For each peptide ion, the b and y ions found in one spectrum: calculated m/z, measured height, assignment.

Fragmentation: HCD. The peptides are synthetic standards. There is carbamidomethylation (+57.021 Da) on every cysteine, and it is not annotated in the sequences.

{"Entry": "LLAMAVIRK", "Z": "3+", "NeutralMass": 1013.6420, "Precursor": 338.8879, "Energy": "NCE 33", "mz": [147.113, 227.175, 258.187, 293.705, 298.213, 303.214, 359.226, 394.744, 416.298, 515.366, 586.404, 717.444, 788.481], "I": [7, 8, 4, 4, 5, 7, 7, 2, 26, 36, 100, 36, 18], "ann": ["y1", "b2", "y4++", "y5++", "b3", "y2", "y6++", "y7++", "y3", "y4", "y5", "y6", "y7"]}

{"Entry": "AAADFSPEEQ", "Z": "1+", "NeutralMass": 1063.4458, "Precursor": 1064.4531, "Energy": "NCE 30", "mz": [143.081, 147.076, 276.119, 329.146, 502.214, 563.246, 589.246, 789.341], "I": [2, 7, 18, 7, 100, 7, 19, 4], "ann": ["b2", "y1", "y2", "b4", "y4", "b6", "y5", "b8"]}

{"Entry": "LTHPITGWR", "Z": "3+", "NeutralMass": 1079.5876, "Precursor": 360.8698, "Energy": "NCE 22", "mz": [175.119, 209.614, 215.139, 260.137, 281.671, 332.195, 352.198, 361.198, 365.206, 418.220, 433.735, 449.251, 484.259, 519.267, 562.335, 632.352, 729.404], "I": [12, 2, 3, 5, 4, 2, 10, 86, 19, 37, 13, 4, 68, 50, 9, 5, 100], "ann": ["y1", "y3++", "b2", "y4++", "b5++", "b6++", "b3", "y2", "y6++", "y3", "y7++", "b4", "y8++", "y4", "b5", "y5", "y6"]}

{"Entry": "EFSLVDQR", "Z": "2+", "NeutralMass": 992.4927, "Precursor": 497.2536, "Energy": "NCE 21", "mz": [175.119, 277.118, 303.178, 315.682, 359.198, 364.150, 418.204, 432.732, 477.234, 517.273, 576.303, 630.357, 691.330, 717.389], "I": [4, 19, 30, 6, 16, 6, 99, 4, 3, 100, 2, 21, 2, 59], "ann": ["y1", "b2", "y2", "y5++", "y6++", "b3", "y3", "y7++", "b4", "y4", "b5", "y5", "b6", "y6"]}

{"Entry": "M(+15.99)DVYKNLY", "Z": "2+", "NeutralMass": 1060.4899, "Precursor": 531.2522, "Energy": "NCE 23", "mz": [182.081, 263.070, 295.165, 362.138, 384.173, 409.208, 440.715, 525.201, 537.303, 653.296, 700.366, 767.339, 799.435, 880.423, 914.462], "I": [100, 23, 8, 32, 3, 4, 27, 4, 12, 6, 45, 20, 18, 82, 9], "ann": ["y1", "b2", "y2", "b3", "b6++", "y3", "b7++", "b4", "y4", "b5", "y5", "b6", "y6", "b7", "y7"]}

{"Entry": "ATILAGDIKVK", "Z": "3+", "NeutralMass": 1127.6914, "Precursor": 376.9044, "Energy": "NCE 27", "mz": [147.113, 173.092, 244.184, 246.181, 286.176, 301.697, 330.208, 365.727, 374.276, 399.260, 422.269, 478.811, 487.360, 529.334, 602.387, 659.409, 730.446, 843.530], "I": [6, 22, 12, 5, 2, 2, 7, 25, 12, 1, 34, 8, 14, 1, 7, 57, 100, 35], "ann": ["y1", "b2", "y4++", "y2", "b3", "y5++", "y6++", "y7++", "y3", "b4", "y8++", "y9++", "y4", "y10++", "y5", "y6", "y7", "y8"]}

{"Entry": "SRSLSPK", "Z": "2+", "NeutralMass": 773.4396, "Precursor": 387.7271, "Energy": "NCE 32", "mz": [147.113, 244.140, 244.166, 266.148, 314.674, 331.172, 331.198, 444.257, 531.289, 628.341], "I": [14, 5, 38, 5, 1, 6, 2, 16, 100, 2], "ann": ["y1", "b2", "y2", "b5++", "b6++", "b3", "y3", "b4", "b5", "b6"]}

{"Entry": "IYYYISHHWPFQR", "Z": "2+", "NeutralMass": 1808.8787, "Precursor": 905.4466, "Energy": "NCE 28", "mz": [175.119, 277.155, 303.178, 435.722, 440.218, 450.246, 504.252, 547.299, 547.768, 603.281, 604.310, 685.841, 716.365, 733.378, 767.373, 803.397, 848.905, 870.437, 940.456, 1007.496, 1077.515, 1094.528, 1207.612, 1263.595, 1370.675, 1533.739, 1635.774], "I": [19, 53, 6, 4, 55, 6, 8, 100, 9, 19, 15, 23, 11, 68, 36, 2, 19, 58, 9, 36, 30, 77, 26, 23, 17, 13, 2], "ann": ["y1", "b2", "y2", "y6++", "b3", "y3", "y7++", "y4", "y8++", "b4", "y9++", "y10++", "b5", "y5", "y11++", "b6", "y12++", "y6", "b7", "y7", "b8", "y8", "y9", "b9", "y10", "y11", "b12"]}

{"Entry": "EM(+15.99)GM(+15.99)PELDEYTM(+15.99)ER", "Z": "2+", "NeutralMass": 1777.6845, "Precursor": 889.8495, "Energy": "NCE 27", "mz": [175.119, 277.085, 304.162, 334.107, 451.197, 481.142, 552.245, 649.782, 707.237, 715.308, 723.300, 751.811, 820.322, 825.328, 844.351, 959.378, 1072.462, 1201.504, 1298.557, 1445.592, 1502.614], "I": [4, 9, 4, 11, 6, 23, 11, 35, 2, 11, 4, 2, 3, 1, 12, 26, 18, 4, 100, 1, 8], "ann": ["y1", "b2", "y2", "b3", "y3", "b4", "y4", "y10++", "b6", "y5", "y11++", "y12++", "b7", "y13++", "y6", "y7", "y8", "y9", "y10", "y11", "y12"]}

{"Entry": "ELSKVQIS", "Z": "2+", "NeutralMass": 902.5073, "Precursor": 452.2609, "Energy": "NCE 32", "mz": [106.050, 219.134, 243.134, 347.193, 458.261, 574.356, 661.388, 685.388, 774.472], "I": [100, 48, 12, 11, 6, 12, 66, 24, 7], "ann": ["y1", "y2", "b2", "y3", "b4", "y5", "y6", "b6", "y7"]}

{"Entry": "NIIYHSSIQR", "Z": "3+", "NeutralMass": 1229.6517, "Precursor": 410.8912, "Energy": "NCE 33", "mz": [175.119, 228.134, 303.178, 364.196, 416.262, 445.728, 502.270, 503.294, 590.326, 727.385, 890.448], "I": [19, 7, 19, 84, 13, 38, 13, 28, 100, 32, 8], "ann": ["y1", "b2", "y2", "y6++", "y3", "y7++", "y8++", "y4", "y5", "y6", "y7"]}